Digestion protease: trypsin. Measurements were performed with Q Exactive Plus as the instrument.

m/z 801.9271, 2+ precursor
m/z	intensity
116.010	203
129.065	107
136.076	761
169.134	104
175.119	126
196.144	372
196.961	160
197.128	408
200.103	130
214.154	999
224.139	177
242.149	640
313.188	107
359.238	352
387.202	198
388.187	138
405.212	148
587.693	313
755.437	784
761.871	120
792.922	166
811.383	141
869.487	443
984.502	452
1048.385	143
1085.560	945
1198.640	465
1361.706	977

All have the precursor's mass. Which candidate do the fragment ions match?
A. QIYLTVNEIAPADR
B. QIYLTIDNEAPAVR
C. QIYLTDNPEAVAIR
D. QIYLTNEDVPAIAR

Final answer: C, QIYLTDNPEAVAIR. b and y ions matched in the spectrum: 7 for A, 7 for B, 10 for C and 8 for D.

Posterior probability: 99%
Assignments: [(136.076, "Imm-Y"), (175.119, "y1"), (214.154, "a2"), (224.139, "b2-H2O"), (242.149, "b2"), (359.238, "y3"), (387.202, "b3-H2O"), (388.187, "b3-NH3"), (405.212, "b3"), (755.437, "y7"), (792.922, "precursor-H2O(2+)"), (869.487, "y8"), (984.502, "y9"), (1085.560, "y10"), (1198.640, "y11"), (1361.706, "y12")]